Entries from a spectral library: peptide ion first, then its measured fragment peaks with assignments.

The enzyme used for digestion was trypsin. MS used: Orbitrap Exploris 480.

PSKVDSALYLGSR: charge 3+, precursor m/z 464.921
102.055	5	?
110.071	4	?
115.087	5	?
120.080	5	?
126.055	9	?
129.102	53	?
130.086	31	?
136.076	64	imm Y
147.113	43	?
158.092	5	y1-17
167.118	4	?
175.119	14	y1
195.113	6	?
198.124	6	?
199.107	4	?
216.134	15	?
226.119	16	?
226.255	5	?
234.145	33	?
249.159	18	?
277.154	7	?
302.145	6	y3-17
313.188	9	b3
319.172	50	y3
323.172	5	?
329.181	8	?
334.174	4	b7-18^2
343.180	4	b7^2
347.230	10	?
355.160	9	?
358.184	4	?
385.724	8	?
407.206	11	?
412.255	4	b4
415.716	90	?
432.256	56	y4
452.213	12	?
455.238	6	?
476.271	6	?
484.203	16	?
527.280	5	b5
553.261	5	?
556.747	4	?
569.288	5	?
581.256	33	?
587.295	4	?
595.320	58	y5
597.288	12	b6-17
605.313	17	?
666.344	14	?
684.323	5	?
685.346	20	b7
694.341	23	?
703.316	5	?
708.404	13	y6
715.360	4	?
716.348	11	?
733.374	24	?
763.361	6	?
781.372	13	?
798.433	16	b8
799.396	12	?
812.420	7	?
830.425	100	?
How sure: confident